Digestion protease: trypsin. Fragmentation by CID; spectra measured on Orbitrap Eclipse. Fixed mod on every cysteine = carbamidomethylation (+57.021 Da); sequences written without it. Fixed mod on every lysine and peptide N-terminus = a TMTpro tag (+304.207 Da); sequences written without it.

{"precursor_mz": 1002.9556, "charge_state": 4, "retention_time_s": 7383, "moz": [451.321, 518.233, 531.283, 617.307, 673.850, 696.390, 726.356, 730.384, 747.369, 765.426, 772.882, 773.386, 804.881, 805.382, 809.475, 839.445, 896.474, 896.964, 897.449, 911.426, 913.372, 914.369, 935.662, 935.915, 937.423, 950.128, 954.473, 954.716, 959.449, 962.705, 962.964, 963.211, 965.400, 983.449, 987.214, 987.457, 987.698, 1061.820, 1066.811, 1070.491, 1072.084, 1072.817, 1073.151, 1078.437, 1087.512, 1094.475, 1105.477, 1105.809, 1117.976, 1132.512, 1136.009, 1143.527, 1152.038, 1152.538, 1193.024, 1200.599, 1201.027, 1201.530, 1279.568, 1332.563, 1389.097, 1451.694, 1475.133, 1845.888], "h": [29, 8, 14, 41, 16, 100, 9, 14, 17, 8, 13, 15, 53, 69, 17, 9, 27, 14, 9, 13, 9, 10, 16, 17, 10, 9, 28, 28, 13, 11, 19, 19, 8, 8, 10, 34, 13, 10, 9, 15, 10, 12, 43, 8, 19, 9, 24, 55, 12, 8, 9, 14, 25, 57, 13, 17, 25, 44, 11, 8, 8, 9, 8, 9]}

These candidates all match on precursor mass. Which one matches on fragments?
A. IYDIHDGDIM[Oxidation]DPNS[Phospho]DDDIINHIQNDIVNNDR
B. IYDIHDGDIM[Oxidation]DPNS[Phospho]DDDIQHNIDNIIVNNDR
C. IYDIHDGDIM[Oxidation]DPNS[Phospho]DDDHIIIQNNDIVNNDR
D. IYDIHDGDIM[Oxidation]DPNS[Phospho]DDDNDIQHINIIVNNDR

Best fit: A
Matches among the b and y ions: 19 for A, 13 for B, 14 for C and 13 for D.

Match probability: 99%
Assigned peaks: 518.233: y4; 617.307: y5; 730.384: y6; 959.449: y8; 1087.512: y9; 1200.599: y10; 1451.694: y12; 726.356: y12^2; 839.445: y14^2; 896.964: y15^2; 954.473: y16^2; 1201.027: y20^2; 696.390: b3; 809.475: b4; 531.283: b6^2; 673.850: b9^2; 747.369: b10^2; 804.881: b11^2; 1279.568: b19^2; 1070.491: y9-NH3; 1152.038: y20-H3PO4^2; 805.382: b11^2 M+1; 1152.538: y20-H3PO4^2 M+1; 1201.530: y20^2 M+1